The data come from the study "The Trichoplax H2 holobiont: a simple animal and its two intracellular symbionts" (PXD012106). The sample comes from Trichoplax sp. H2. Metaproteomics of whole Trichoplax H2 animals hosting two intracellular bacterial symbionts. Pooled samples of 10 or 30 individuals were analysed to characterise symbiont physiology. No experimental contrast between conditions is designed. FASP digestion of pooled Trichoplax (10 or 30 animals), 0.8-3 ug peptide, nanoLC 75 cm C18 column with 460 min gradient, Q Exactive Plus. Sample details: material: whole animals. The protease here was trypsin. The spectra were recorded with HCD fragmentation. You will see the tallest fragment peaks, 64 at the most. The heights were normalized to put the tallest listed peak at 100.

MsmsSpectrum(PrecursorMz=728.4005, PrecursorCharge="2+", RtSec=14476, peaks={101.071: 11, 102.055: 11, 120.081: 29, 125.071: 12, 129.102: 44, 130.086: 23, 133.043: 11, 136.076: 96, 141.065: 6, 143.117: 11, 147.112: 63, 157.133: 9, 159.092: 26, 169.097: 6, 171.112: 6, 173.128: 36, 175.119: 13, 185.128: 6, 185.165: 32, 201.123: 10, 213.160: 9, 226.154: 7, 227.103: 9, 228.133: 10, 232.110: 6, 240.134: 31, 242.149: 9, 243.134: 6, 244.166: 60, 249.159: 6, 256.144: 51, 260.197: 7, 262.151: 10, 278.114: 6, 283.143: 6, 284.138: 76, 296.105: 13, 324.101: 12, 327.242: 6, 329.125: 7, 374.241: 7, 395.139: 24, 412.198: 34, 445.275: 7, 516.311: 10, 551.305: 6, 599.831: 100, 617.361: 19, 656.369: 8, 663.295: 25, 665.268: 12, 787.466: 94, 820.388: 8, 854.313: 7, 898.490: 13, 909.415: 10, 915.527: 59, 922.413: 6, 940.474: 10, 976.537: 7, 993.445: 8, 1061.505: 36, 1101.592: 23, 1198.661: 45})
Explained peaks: y1 +K at 147.112; y2 +L at 260.197; y3 +N at 374.241; y4 +A at 445.275; y5 +A at 516.311; y6 +T at 617.361; y8 +GL at 787.466; y9 +Q at 915.527; y10 +W at 1101.592; y10 2+ at 551.305; y11 +P at 1198.661; y11 2+ at 599.831; y12 2+ +L at 656.369; b9 at 940.474; y1-H2O at 129.102; y1-NH3 at 130.086; y9-NH3 at 898.490; b3-H2O at 240.134; PWQ internal at 412.198; immonium Q at 101.071; immonium W at 159.092
Candidate: GSLPWQGLTAANLK (confident, 99%)
Precursor error: -1.2 ppm
Matched intensity: 46%
Order taken from the database: G1-S2, G7-L8